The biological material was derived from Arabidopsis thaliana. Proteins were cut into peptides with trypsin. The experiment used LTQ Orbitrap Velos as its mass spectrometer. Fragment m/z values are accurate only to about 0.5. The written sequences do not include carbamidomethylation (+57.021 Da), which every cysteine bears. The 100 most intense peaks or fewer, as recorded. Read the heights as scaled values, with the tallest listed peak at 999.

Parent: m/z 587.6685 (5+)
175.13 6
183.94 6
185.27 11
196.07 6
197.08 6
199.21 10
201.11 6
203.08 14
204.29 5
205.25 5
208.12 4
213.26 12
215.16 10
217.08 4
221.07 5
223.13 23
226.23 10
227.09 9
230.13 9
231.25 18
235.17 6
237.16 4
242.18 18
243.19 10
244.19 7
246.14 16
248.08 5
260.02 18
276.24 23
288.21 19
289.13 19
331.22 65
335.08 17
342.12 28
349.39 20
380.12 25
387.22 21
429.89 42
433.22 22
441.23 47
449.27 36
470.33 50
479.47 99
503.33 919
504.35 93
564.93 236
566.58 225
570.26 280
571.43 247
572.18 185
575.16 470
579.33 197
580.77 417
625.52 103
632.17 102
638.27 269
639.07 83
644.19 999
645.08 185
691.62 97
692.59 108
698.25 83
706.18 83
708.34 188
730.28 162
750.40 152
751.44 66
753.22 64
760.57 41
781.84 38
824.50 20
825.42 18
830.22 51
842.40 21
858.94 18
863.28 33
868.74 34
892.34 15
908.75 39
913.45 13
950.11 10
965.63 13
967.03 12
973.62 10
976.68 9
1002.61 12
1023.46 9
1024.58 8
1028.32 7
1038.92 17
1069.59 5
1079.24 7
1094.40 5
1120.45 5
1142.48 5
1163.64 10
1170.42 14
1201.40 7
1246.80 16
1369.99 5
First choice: N(deam)GNM(ox)NHKPQYPHSYEDFKGDVQPSK
Certainty: 45%
Could also be: NGNM(ox)N(deam)HKPQYPHSYEDFKGDVQPSK, 10%; NGNM(ox)NHKPQ(deam)YPHSYEDFKGDVQPSK, 10%
These differ only in where the modification sits.
Measured neutral mass: 2933.306 Da
Assignments for the leading candidate: 331.22 y3 | 429.89 y8++ | 441.23 y4-H2O | 479.47 b12+++ | 503.33 y9++ | 625.52 y11++ | 644.19 b16+++ | 698.25 y12-H2O++ or y12-NH3++ | 708.34 y18+++ | 730.28 y7 | 750.40 y13++